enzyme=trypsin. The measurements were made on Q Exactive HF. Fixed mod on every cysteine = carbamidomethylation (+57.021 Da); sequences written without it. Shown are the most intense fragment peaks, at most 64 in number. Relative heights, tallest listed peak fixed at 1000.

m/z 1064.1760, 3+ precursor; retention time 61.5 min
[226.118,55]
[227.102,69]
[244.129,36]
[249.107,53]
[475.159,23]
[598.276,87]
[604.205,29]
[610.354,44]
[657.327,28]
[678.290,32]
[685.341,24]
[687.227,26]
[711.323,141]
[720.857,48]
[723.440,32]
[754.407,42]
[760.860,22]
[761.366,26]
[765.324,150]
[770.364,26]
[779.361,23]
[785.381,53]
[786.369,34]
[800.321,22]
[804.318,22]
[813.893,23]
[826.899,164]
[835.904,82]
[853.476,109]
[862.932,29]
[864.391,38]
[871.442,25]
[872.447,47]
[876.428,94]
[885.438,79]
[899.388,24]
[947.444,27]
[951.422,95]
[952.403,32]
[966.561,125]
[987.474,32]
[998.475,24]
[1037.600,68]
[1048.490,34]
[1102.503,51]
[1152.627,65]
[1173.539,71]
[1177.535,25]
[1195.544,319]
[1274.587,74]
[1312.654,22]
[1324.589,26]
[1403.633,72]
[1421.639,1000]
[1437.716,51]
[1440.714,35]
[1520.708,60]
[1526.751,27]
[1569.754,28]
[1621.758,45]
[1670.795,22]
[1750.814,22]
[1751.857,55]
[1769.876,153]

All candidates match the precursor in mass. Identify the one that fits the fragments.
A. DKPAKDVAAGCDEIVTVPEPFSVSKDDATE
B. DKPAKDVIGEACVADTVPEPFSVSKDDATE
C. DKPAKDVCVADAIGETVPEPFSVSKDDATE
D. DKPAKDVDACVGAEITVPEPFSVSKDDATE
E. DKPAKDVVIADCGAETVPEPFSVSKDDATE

Result: E, DKPAKDVVIADCGAETVPEPFSVSKDDATE. Matched b and y ions per candidate: 22 for A, 22 for B, 25 for C, 22 for D and 29 for E.

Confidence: near certain, 99%
Ion assignments: b2-H2O 226.118; b2-NH3 227.102; b2 244.129; y2 249.107; y11 2+ 598.276; internal PAKDVV 610.354; internal PEPFSV 657.327; y6 678.290; b13 2+ 685.341; y13 2+ 711.323; b14 2+ 720.857; b7 754.407; y14 2+ 760.860; y14 2+ isotope 761.366; y7 765.324; b15 2+ 785.381; b16-H2O 2+ 826.899; b16 2+ 835.904; b8 853.476; y8 864.391; b17-H2O 2+ 876.428; b17 2+ 885.438; y9 951.422; b9 966.561; b10 1037.600; b11 1152.627; y11-H2O 1177.535; y11 1195.544; b12 1312.654; y12 1324.589; y13-H2O 1403.633; y13 1421.639; b14 1440.714; y14 1520.708; b15 1569.754; y15 1621.758; b16 1670.795; b17-H2O 1751.857; b17 1769.876